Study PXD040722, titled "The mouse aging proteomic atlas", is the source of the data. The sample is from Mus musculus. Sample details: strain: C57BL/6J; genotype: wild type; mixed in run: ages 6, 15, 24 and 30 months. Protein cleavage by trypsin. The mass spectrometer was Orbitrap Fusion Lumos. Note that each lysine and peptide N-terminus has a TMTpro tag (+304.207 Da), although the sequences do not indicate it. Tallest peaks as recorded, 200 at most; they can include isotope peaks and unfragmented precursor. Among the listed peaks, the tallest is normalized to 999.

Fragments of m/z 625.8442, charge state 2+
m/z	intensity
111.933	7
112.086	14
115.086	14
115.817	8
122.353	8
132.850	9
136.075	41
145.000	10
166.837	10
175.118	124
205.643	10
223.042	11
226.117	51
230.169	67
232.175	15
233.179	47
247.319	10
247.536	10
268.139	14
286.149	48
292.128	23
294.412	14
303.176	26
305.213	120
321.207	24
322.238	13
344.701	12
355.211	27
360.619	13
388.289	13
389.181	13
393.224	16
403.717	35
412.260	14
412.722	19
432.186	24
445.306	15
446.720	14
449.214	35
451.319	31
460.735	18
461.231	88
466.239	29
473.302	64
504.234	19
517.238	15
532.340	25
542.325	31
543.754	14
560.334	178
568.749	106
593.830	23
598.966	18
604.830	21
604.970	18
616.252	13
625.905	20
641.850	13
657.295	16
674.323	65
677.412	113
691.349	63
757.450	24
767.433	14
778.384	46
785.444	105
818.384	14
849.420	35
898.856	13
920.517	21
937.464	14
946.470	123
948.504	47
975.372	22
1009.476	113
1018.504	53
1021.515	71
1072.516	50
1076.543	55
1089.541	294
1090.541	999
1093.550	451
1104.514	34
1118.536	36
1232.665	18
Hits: {"PASPQYQR": 0.99}
Mods: only the fixed ones | Molecular formula: C49[13C]7H88N14[15N]2O16 | Theoretical neutral mass: 1249.6740 Da | Mass error: -0.1 ppm | Backbone bonds with an ion: 6 of 7 | Protein match: Sushi domain-containing protein 2 (Susd2, Q9DBX3) | Position in protein: 233-240 | Species: Mus musculus | Precursor neutral mass: 1249.674 Da
Fragment matches:
mz,ion
560.33,b3
175.12,y1
305.21,intact tag
785.44,b5
674.32,y5-NH3
473.30,b2
691.35,y5
286.15,y2-NH3
948.50,b6
778.38,y6
136.08,Y immonium
849.42,y7
449.21,y3-NH3
542.33,b3-H2O
466.24,y3
303.18,y2
532.34,a3
757.45,a5
920.52,a6
445.31,a2
517.24,int. PQYQ
112.09,R-NH3 immonium
767.43,b5-H2O
389.18,int. PQY